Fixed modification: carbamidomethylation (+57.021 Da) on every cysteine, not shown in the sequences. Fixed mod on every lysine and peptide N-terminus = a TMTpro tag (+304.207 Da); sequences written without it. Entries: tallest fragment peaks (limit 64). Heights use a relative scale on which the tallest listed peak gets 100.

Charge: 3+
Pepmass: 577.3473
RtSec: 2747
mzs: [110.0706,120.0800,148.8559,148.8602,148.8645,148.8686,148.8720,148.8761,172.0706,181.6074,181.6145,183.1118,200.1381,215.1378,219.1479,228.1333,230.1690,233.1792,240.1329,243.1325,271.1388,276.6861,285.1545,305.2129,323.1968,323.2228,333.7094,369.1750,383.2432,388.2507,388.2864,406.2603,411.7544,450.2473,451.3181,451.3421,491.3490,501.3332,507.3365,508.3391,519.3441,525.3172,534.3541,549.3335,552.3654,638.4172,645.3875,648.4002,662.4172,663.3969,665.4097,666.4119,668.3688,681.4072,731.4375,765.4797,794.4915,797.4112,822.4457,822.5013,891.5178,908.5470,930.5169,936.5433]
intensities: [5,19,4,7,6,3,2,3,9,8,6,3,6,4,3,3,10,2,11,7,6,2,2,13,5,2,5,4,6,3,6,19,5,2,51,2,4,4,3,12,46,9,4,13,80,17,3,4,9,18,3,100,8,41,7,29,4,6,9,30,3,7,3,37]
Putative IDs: {"TLFVGNLETK": "99%"}
Modifications: only the fixed ones
Precursor error: -4.1 ppm
Intensity explained: 74%
Bonds covered: 9 of 9
Protein: RNA-binding protein 7 (RBM7, Q9Y580)
Location: 11-20
Taxon: Homo sapiens
Neutral mass: 1729.020 Da
Residues whose order the peaks leave open: none
Fragment assignments:
b3 666.4119
y2 552.3654
y1 451.3181
b2 519.3441
y3 681.4072
b6 936.5433
b5 822.5013
b4 765.4797
imm. F 120.0800
b1 406.2603
y3-H2O 663.3969
a3 638.4172
intact tag 305.2129
int GN 172.0706
a6 908.5470
int LE 243.1325
int NL-CO 200.1381
int VGN 271.1388
y2-H2O 534.3541
int LE-CO 215.1378
y4 794.4915
b3-H2O 648.4002
a2 491.3490
b2-H2O 501.3332
int NL 228.1333
int GNL 285.1545
y2^2 276.6861

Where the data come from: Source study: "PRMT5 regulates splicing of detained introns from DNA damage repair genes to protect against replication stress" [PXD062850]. The sample derives from Homo sapiens. Experimental condition: material: Merkel cell carcinoma cells. Protease for the digest: trypsin. Spectra were acquired by HCD fragmentation; the instrument was Orbitrap Eclipse.